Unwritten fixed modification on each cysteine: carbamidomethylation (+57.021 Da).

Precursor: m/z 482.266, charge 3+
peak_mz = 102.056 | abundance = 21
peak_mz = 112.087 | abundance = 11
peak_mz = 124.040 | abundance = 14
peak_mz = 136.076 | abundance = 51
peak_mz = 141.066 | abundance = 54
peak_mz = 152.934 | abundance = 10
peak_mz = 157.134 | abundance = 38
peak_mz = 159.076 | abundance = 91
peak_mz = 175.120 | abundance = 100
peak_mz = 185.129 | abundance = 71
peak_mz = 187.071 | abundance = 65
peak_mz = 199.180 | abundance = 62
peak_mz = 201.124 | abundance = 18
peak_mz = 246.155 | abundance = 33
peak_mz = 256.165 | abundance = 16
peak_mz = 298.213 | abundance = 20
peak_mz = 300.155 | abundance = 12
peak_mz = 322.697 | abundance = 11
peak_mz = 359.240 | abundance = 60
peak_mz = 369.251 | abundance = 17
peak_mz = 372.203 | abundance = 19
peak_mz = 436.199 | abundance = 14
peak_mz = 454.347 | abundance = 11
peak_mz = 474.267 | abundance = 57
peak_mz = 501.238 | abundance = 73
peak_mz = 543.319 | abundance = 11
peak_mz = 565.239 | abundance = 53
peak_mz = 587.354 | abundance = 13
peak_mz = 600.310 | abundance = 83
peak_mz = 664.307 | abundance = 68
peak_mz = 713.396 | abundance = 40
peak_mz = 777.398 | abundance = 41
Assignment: GELALAILVENM(ox)R
Conf.: firm, 99%
Mods: oxidation on M12; Monoisotopic mass: 1443.7756 Da; Share of listed intensity explained: 58%; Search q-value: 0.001; Precursor neutral mass: 1443.776 Da; Residues whose order the peaks leave open: G1-E2, A4-I7, N11-M12
Peak assignments:
mz,ion
175.120,y1+
436.199,y3+
565.239,y4+
664.307,y5+
777.398,y6+
187.071,b2+
300.155,b3+
501.238,y4-CH4SO+
600.310,y5-CH4SO+
713.396,y6-CH4SO+
159.076,a2+
256.165,int ALA
298.213,int LAL
369.251,int LALA
102.056,E immonium
112.087,R-NH3 immonium

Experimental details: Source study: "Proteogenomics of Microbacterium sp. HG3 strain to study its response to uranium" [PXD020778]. Source organism: Microbacterium sp. Conditions of this sample: strain: HG3. Enzyme used for proteolysis: trypsin. Recorded on Q Exactive HF.